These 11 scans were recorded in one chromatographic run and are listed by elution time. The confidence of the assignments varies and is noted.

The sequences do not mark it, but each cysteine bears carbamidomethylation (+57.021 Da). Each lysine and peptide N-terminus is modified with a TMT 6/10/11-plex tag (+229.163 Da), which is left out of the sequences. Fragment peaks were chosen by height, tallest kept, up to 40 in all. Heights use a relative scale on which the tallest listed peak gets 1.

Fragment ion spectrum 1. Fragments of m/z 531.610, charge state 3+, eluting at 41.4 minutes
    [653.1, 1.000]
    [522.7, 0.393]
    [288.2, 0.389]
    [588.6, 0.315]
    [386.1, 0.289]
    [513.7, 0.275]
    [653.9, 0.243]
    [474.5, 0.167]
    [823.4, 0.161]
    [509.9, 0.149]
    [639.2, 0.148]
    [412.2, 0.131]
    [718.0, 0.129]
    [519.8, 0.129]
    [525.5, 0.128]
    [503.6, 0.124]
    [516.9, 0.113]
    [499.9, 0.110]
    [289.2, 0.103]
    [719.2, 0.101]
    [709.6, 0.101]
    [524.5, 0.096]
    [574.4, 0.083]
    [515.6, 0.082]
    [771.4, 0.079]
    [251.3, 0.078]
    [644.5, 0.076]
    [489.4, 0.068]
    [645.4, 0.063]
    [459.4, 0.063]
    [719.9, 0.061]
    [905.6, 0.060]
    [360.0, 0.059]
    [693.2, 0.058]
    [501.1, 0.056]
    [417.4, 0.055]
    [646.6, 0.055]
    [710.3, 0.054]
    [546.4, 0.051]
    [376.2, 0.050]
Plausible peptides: {"RDSETEVEELR isolated at M+1": 0.99}
Modified residues: only the fixed ones | Chemical formula: C62[13C]4H111N18[15N]O26 | Backbone bonds with an ion: 6 of 10 | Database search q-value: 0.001 | Organism: Mus musculus | Residues whose order the peaks leave open: S3-E6, V7-E8
Ions assigned: 288.2: y2, 417.4: y3, 386.1: b1, 251.3: b2^2+, 474.5: b6^2+, 588.6: b8^2+, 653.1: b9^2+, 709.6: b10^2+, 525.5: p-H2O^3+

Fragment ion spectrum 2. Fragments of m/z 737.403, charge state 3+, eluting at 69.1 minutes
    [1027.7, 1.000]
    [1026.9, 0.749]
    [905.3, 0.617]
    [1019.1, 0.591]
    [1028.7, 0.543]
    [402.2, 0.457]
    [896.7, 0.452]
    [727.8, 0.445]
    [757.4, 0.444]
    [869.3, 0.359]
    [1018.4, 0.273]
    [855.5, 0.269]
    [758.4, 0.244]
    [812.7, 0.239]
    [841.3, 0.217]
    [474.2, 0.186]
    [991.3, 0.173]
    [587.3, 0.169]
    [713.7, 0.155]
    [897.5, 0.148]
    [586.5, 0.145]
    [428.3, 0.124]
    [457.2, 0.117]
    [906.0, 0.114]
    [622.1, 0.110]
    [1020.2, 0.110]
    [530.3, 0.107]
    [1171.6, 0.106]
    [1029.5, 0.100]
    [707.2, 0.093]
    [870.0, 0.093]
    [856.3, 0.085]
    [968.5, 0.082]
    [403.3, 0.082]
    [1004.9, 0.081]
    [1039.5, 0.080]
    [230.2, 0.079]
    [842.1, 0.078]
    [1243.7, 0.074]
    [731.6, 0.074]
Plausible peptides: {"GDQGPNGLAGKP[Oxidation]GLP[Oxidation]GER": 0.70}
Ions assigned: 474.2: y4, 757.4: y7, 1171.6: y9, 586.5: y9^2+, 622.1: y10^2+, 707.2: y12^2+, 841.3: y15^2+, 905.3: y16^2+, 402.2: b2, 530.3: b3, 855.5: b7, 428.3: b7^2+, 968.5: b8, 1039.5: b9, 727.8: b11^2+, 869.3: b14^2+, 1018.4: b17^2+, 457.2: y4-NH3, 587.3: y5 or b4, 812.7: y14^2+ or b13^2+, 731.6: p-H2O^3+, 403.3: b2 iso1, 758.4: y7 iso1, 856.3: b7 iso1

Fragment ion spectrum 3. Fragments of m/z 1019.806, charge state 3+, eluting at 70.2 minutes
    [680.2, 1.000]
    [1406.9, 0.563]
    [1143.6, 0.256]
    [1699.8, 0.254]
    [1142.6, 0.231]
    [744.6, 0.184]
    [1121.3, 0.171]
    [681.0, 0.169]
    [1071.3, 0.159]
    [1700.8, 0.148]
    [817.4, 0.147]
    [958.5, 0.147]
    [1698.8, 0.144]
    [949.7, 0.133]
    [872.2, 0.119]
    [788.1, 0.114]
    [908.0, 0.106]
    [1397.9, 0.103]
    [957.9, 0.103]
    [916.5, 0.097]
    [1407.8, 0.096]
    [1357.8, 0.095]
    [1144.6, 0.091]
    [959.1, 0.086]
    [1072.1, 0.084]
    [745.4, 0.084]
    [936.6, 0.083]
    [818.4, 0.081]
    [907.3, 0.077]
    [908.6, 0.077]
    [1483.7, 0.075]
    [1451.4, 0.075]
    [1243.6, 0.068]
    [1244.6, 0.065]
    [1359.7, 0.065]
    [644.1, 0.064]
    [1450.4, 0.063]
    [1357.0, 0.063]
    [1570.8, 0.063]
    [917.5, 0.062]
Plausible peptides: {"DSSSRPETGPN[Deamidated]ESPAATPEVPTEEDAR isolated at M+1": 0.65}
Ions assigned: 817.4: y7, 916.5: y8, 1142.6: y10, 1698.8: y16, 1357.0: y26^2+, 680.2: b11^2+, 744.6: b12^2+, 788.1: b13^2+, 872.2: b15^2+, 957.9: b17^2+, 1071.3: b19^2+, 818.4: y7 iso1, 917.5: y8 iso1

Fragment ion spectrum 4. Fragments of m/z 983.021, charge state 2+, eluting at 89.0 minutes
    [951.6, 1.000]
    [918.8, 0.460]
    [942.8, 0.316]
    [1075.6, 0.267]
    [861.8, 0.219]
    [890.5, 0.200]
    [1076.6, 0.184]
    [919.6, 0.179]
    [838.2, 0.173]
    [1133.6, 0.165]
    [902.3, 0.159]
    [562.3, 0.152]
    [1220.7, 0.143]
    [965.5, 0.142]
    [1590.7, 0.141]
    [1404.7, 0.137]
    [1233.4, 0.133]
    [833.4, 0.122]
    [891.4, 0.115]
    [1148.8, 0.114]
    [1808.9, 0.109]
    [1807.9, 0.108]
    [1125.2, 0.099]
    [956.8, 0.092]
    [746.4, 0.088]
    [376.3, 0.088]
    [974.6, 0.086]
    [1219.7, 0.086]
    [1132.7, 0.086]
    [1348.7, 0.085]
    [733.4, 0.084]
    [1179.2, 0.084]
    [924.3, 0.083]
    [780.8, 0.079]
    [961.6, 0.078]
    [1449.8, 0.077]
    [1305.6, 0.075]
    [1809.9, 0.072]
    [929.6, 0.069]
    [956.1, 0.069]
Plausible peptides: {"TGETGASGPP[Oxidation]GFVGEK": 0.40}
Ions assigned: 376.3: y1, 562.3: y3, 1075.6: y8, 1132.7: y9, 1219.7: y10, 746.4: b6, 833.4: b7, 890.5: b8, 961.6: y7-NH3, 891.4: b8 iso1, 1076.6: y8 iso1

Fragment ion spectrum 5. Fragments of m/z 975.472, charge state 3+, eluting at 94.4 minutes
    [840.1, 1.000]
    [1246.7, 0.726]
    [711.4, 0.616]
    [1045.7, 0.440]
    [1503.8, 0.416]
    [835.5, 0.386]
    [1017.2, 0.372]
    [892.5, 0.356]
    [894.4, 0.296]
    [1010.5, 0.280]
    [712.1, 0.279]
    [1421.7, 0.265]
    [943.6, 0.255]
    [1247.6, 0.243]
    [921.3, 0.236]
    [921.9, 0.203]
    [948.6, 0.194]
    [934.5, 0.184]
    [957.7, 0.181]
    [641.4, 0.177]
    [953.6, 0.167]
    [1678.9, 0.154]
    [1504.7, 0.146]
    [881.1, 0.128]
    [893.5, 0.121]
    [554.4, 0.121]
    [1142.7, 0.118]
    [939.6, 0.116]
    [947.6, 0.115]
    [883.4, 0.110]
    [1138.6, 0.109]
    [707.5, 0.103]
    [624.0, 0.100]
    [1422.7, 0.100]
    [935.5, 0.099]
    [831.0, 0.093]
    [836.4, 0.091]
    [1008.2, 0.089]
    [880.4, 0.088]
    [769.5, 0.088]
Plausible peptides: unidentified

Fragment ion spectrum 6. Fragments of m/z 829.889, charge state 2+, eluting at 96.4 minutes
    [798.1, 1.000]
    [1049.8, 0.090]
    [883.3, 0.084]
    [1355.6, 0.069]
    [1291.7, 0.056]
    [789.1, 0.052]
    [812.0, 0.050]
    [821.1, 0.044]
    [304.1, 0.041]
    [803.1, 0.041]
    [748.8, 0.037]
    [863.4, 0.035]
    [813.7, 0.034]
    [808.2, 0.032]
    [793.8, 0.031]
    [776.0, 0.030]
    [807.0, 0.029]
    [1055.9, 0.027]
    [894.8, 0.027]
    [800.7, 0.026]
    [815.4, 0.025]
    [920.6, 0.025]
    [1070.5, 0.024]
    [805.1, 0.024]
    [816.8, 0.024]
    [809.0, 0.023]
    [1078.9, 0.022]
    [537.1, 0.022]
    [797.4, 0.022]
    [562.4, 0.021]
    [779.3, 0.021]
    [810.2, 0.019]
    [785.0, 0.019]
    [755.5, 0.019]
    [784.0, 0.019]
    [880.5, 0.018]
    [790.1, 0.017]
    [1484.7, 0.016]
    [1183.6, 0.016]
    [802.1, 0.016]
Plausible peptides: {"PASFM[Oxidation]TSICDER": 0.60, "P[Oxidation]ASFMTSICDER": 0.10}
Localization is not certain.
Ions assigned for the first candidate: 304.1: y2, 1355.6: b10, 1484.7: b11, 821.1: p-H2O^2+

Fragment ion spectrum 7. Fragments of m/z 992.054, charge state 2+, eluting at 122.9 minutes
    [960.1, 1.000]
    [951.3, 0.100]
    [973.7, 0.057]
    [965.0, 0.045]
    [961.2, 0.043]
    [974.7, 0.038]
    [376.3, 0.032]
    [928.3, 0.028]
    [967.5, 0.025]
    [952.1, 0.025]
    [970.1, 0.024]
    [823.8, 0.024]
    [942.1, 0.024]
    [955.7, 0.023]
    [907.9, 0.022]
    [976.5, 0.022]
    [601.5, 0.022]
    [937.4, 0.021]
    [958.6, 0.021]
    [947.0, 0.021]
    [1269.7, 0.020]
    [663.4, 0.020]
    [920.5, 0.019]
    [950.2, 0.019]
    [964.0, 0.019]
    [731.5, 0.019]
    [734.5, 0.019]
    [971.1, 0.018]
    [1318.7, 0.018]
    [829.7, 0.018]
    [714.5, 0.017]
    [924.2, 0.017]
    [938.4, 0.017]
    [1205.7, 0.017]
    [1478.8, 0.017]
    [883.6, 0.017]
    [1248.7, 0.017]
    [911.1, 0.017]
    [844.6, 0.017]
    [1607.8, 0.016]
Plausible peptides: {"SGNIINM[Oxidation]SSVASSIK isolated at M+1": 0.80, "SGNIIN[Deamidated]M[Oxidation]SSVASSIK": 0.05}
The extra dalton could be deamidation or an isotope peak.
Organism: Mus musculus
Ions assigned for the first candidate: 376.3: y1, 663.4: y4, 734.5: y5, 601.5: b4, 1248.7: b10, 958.6: b7-NH3

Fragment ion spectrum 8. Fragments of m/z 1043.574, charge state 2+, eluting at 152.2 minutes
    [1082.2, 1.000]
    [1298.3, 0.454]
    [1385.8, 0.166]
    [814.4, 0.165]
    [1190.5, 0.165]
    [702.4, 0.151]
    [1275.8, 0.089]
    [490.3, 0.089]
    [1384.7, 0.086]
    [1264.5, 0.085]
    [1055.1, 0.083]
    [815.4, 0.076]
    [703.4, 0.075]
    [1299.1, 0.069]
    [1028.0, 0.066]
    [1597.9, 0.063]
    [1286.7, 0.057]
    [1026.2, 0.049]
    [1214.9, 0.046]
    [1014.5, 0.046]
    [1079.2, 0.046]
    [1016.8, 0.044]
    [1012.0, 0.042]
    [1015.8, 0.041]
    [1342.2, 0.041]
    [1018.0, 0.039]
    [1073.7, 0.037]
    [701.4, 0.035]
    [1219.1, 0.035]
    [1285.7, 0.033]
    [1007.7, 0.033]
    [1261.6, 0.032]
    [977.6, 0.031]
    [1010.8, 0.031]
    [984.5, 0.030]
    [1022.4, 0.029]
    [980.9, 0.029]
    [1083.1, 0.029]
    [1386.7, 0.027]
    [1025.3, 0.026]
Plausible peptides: {"LIASVADDEAAVPN[Deamidated]NK": 0.55}
Ions assigned: 490.3: y2, 702.4: y4, 1014.5: b8, 1384.7: b12, 703.4: y4 iso1

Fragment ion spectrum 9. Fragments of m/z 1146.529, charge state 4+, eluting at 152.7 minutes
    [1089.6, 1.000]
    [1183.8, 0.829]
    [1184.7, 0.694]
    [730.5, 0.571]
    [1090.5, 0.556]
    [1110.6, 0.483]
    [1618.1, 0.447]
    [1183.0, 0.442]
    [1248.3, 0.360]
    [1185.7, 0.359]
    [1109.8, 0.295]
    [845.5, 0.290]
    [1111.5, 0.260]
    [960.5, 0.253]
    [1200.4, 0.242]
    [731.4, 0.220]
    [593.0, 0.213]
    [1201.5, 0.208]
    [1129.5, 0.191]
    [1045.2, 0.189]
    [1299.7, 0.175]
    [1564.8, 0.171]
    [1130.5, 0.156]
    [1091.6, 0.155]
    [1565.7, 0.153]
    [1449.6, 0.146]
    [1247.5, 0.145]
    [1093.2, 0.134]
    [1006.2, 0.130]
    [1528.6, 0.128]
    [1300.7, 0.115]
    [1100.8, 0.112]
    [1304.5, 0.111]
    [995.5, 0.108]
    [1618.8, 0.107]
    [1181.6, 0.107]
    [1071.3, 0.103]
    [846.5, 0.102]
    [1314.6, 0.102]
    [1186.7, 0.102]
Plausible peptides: {"ASEGQEEEPQDQECELEAPGEGGVQVAEADPELDPEQK isolated at M+1": 0.90}
Modified residues: only the fixed ones | Chemical formula: C184[13C]8H299N47[15N]2O78S | Backbone bonds with an ion: 11 of 37 | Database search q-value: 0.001 | Organism: Mus musculus | Residues whose order the peaks leave open: A1-E7, P9-Q10, D11-E15, A18-E21, G22-A29, P31-L33, P35-K38
Ions assigned: 730.5: y4, 845.5: y5, 1184.7: y8, 593.0: y8^2+, 1299.7: y9, 1006.2: y17^2+, 1183.0: y21^2+, 1247.5: y22^2+, 1304.5: y23^2+, 960.5: b7, 1089.6: b8, 1314.6: b10, 1045.2: b16^2+, 731.4: y4 iso1, 846.5: y5 iso1, 1090.5: b8 iso1, 1185.7: y8 iso1, 1300.7: y9 iso1

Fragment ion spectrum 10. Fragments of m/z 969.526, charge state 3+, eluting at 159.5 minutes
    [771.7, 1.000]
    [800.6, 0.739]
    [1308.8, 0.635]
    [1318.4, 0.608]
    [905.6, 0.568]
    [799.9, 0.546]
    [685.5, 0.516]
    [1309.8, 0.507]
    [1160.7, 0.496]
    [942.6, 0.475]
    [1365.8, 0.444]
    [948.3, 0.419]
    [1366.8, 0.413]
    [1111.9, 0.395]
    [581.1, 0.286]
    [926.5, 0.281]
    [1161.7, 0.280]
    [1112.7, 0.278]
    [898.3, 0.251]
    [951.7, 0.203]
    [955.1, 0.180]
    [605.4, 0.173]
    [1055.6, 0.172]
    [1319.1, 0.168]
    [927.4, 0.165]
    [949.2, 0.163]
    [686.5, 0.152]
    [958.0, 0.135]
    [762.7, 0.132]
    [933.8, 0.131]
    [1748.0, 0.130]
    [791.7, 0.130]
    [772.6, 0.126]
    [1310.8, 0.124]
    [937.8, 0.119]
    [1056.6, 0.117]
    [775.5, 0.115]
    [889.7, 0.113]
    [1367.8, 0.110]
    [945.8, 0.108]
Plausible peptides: {"GEVGLP[Oxidation]GLSGPVGPP[Oxidation]GNP[Oxidation]GTNGLTGAK": 0.35}
Ions assigned: 605.4: y4, 775.5: y6, 889.7: y7, 1160.7: y10, 581.1: y10^2+, 771.7: y14^2+, 799.9: y15^2+, 898.3: y17^2+, 926.5: y18^2+, 1111.9: y22^2+, 685.5: b5, 1055.6: b9, 1308.8: b12, 1365.8: b13, 686.5: b5 iso1, 1056.6: b9 iso1, 1161.7: y10 iso1, 1309.8: b12 iso1, 1366.8: b13 iso1

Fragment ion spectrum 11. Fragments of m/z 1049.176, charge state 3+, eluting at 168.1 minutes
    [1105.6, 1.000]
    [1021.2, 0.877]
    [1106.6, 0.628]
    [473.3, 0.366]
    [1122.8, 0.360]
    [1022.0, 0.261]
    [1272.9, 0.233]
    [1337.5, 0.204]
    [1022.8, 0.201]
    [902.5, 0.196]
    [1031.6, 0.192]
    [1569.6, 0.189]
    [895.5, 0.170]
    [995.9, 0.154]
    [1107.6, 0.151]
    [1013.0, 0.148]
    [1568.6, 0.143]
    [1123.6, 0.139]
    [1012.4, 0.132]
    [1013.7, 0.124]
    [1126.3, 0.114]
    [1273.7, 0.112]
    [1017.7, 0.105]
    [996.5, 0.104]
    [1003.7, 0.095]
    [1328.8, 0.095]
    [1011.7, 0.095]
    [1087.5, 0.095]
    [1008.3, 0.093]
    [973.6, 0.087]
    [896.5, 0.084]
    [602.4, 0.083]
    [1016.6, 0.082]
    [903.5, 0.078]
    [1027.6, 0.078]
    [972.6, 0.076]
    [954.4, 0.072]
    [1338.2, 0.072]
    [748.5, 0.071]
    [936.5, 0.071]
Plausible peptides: {"LLEYM[Oxidation]PLPPEEAEN[Deamidated]GENAGNEEPK": 0.75}
Ions assigned: 473.3: y2, 602.4: y3, 902.5: y6, 973.6: y7, 1273.7: y10, 972.6: y16^2+, 1021.2: y17^2+, 1126.3: y19^2+, 748.5: b4, 895.5: b5, 1105.6: b7, 1122.8: b18^2+, 1087.5: y8 or b17^2+, 896.5: b5 iso1, 903.5: y6 iso1, 1106.6: b7 iso1

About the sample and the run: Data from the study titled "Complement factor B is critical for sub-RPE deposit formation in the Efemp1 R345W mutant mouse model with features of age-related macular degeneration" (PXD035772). The sample was prepared from Mus musculus. Digestion enzyme: trypsin. Precursors were fragmented using CID; instrument: Orbitrap Fusion Lumos. Fragment masses are of low resolution, good to about 0.5 m/z.